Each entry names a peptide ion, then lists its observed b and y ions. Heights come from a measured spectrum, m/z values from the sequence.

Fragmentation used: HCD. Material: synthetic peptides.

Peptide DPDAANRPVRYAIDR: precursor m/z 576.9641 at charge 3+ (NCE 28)
175.119 100 y(1)
720.373 67 b(13)(2+)
777.887 100 b(14)(2+)

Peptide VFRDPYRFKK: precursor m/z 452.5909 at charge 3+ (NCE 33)
147.113 23 y(1)
247.144 5 b(2)
259.640 2 b(4)(2+)
275.208 2 y(2)
403.245 11 b(3)
419.750 34 y(6)(2+)
422.276 2 y(3)
467.748 8 b(7)(2+)
477.264 2 y(7)(2+)
518.272 100 b(4)
555.314 1 y(8)(2+)
578.377 5 y(4)
605.330 24 b(9)(2+)
615.325 8 b(5)
628.849 14 y(9)(2+)
741.441 14 y(5)
778.388 2 b(6)
838.493 5 y(6)

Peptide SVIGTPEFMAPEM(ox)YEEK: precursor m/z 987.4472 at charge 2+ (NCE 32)
147.113 6 y(1)
187.108 49 b(2)
276.155 7 y(2)
300.192 14 b(3)
357.213 16 b(4)
405.198 6 y(3)
458.261 8 b(5)
568.261 14 y(4)
684.356 2 b(7)
715.297 14 y(5)
758.820 15 y(12)(2+)
809.344 2 y(13)(2+)
831.425 1 b(8)
844.339 4 y(6)
941.392 100 y(7)
1012.429 47 y(8)
1143.470 23 y(9)
1290.538 24 y(10)
1419.581 8 y(11)
1516.633 45 y(12)
1617.681 1 y(13)
1674.703 5 y(14)

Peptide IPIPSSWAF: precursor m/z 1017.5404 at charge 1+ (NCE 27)
211.144 10 b(2)
324.228 5 b(3)
421.281 3 b(4)
423.203 2 y(3)
508.313 5 b(5)
510.235 2 y(4)
595.345 6 b(6)
694.320 100 y(6)
781.424 10 b(7)
807.404 7 y(7)
852.461 15 b(8)
904.456 11 y(8)

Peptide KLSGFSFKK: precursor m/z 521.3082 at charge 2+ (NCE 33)
147.113 66 y(1)
242.186 14 b(2)
275.208 40 y(2)
422.276 9 y(3)
509.308 11 y(4)
620.340 6 b(6)
656.377 9 y(5)
713.398 14 y(6)
767.409 20 b(7)
800.430 100 y(7)
895.504 20 b(8)
913.514 69 y(8)

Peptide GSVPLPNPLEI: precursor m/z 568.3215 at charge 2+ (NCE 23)
132.102 32 y(1)
145.061 6 b(2)
244.129 12 b(3)
261.145 17 y(2)
341.182 11 b(4)
454.266 13 b(5)
471.281 31 y(4)
665.362 12 b(7)
682.377 59 y(6)
795.461 12 y(7)
875.499 16 b(9)
892.514 100 y(8)
1004.541 16 b(10)

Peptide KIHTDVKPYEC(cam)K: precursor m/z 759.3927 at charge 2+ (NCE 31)
147.113 6 y(1)
242.186 5 b(2)
307.143 40 y(2)
379.245 21 b(3)
436.186 8 y(3)
480.293 4 b(4)
570.274 3 y(9)(2+)
595.320 15 b(5)
599.249 4 y(4)
606.325 3 b(10)(2+)
638.803 100 y(10)(2+)
686.340 20 b(11)(2+)
694.388 15 b(6)
695.345 32 y(11)(2+)
696.302 61 y(5)
822.483 18 b(7)
824.397 17 y(6)
923.466 22 y(7)
1038.492 20 y(8)
1082.599 5 b(9)
1139.540 39 y(9)
1211.642 14 b(10)
1276.599 16 y(10)
1371.673 2 b(11)
1389.683 4 y(11)